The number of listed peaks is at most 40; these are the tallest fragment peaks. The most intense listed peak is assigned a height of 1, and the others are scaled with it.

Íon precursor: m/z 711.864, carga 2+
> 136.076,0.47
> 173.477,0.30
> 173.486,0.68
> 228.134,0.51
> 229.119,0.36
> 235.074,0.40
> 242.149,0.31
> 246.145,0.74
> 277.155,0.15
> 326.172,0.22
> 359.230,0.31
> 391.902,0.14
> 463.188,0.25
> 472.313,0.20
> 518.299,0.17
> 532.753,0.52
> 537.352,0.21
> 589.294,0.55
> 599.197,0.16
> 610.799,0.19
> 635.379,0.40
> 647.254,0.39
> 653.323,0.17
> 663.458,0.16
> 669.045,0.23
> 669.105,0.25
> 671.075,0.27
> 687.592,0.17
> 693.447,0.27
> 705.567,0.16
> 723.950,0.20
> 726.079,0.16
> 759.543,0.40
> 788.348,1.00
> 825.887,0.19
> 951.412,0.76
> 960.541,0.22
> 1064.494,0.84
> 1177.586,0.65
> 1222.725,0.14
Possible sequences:
1. SM[+15.9949]IDPDIYLLQV (prob. 99%)
Modified residues: oxidation on M2 | Elemental formula: C64H103N13O21S | Theoretical neutral mass: 1421.7112 Da | Cleavages seen: 6 of 11 | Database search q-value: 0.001 | Protein: E3 ubiquitin-protein ligase UBR3 (UBR3, Q6ZT12) | Location: 707-718 | Organism: Homo sapiens | Measured neutral mass: 1421.713 Da
What each peak is: 136.08: imm. Y; 228.13: y2-H2O+; 229.12: y2-NH3+; 235.07: b2+; 242.15: int. LQ; 246.15: y2+; 277.16: int. IY; 326.17: int. IDP; 359.23: y3+; 463.19: b4+; 472.31: y4+; 518.30: int. YLLQ; 635.38: y5+; 788.35: b7+; 951.41: b8+; 960.54: y8+; 1064.49: b9+; 1177.59: b10+

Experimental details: Organism: Homo sapiens. Sample conditions: run type: fraction series; strain: SK-N-MC expressing HLA-A*02:01; material: cells; health: Ewing sarcoma; treatment: interferon gamma; dose: 100 IU/mL; time: 24 h; extract: HLA class I peptides (bb7.2 immunoprecipitation); fraction: 2. Was there a digestion step? No, the peptides were measured without protease treatment. Note that the data were acquired on Orbitrap Fusion with HCD fragmentation.